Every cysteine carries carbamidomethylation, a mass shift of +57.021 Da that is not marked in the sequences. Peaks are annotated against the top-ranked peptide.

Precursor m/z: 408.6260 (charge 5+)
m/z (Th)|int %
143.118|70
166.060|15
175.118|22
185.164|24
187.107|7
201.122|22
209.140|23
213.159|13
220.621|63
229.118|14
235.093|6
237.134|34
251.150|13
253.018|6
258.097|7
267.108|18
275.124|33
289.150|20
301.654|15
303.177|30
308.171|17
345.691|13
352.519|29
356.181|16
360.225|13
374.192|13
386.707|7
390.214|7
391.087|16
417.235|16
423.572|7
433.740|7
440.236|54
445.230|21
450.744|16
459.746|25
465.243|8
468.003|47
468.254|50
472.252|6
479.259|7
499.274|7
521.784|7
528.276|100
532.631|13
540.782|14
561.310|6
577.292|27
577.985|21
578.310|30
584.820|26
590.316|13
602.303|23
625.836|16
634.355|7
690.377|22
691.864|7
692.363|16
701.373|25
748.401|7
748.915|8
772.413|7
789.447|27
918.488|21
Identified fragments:
y1 +R 175.118
y2 +Q 303.177
y3 +H 440.236
y3^2+ 220.621
y4 +H 577.292
y4^2+ 289.150
y5 +L 690.377
y5^2+ 345.691
y6 +V 789.447
y7 +E 918.488
y7^2+ 459.746
y8^2+ +H 528.276
y8^3+ 352.519
y9^2+ +I 584.820
y9^3+ 390.214
y10^2+ +V 634.355
y11^2+ +D 691.864
y12^2+ +L 748.401
y12^3+ 499.274
y14^3+ +HV 577.985
b3 +AVH 308.171
b4 +H 445.230
b7 +VLD 772.413
b7^2+ 386.707
b10^2+ +VIH 561.310
b11^2+ +E 625.836
y7-H2O^2+ 450.744
a2 143.118
a4 417.235
int VL-CO 185.164
int LD-CO 201.122
int VH-CO 209.140
int VL 213.159
int LD 229.118
int VH 237.134
int IH 251.150
int HE 267.108
int HH 275.124
int VHH 374.192
int HVLD 465.243
int VIHE 479.259
Match: AVHHVLDVIHEVLHHQR
Confidence: 99%
Modifications: none; Elemental formula: C91H143N31O23; Theoretical neutral mass: 2038.0973 Da; Precursor error: -1.8 ppm; Matched intensity: 72%; Bonds covered: 14 of 16; Source protein: Triple functional domain protein (Trio, Q0KL02)

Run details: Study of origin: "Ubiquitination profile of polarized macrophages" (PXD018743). Origin (species): Mus musculus. Sample conditions: material: macrophages; treatment: vehicle (PBS); extract: K-ε-GG ubiquitin remnant peptide enrichment. Protease for the digest: trypsin. Setup: Q Exactive, HCD.